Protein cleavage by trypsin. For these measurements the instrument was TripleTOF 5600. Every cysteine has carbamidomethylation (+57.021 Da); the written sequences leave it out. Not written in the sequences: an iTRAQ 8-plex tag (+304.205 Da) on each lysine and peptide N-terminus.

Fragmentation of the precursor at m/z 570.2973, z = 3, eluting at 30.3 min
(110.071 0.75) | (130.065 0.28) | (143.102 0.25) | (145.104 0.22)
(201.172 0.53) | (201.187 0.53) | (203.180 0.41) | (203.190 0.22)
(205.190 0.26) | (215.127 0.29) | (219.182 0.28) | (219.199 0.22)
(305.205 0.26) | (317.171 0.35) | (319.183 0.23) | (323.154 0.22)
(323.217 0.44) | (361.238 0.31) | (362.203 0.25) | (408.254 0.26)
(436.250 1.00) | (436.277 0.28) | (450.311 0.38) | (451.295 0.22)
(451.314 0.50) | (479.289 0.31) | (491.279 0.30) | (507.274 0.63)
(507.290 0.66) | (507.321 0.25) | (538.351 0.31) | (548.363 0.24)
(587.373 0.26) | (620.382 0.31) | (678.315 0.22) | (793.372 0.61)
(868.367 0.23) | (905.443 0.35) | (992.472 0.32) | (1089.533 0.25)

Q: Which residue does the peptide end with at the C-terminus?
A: Arginine, symbol R.

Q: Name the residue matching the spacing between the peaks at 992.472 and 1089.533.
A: The gap amounts to 97.061; the matching residue is proline (P) at residue mass 97.053.

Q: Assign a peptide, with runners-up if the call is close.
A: MAIPSGGLTEICR
Certainty: 99%
Alternatives: nothing close

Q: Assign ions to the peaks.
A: 408.254 is a(1); 436.250 is b(1); 479.289 is a(2); 507.290 is b(2); 620.382 is b(3); 678.315 is y(5); 905.443 is y(8); 992.472 is y(9); 1089.533 is y(10)

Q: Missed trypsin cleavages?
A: Missed sites: 0.

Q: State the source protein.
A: SAM and SH3 domain containing 1 (Sash1, A0A8I6GLI1), residues 1309 to 1321 (not unique: other genes encoding it, 1).

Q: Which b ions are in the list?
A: b1, b2 and b3.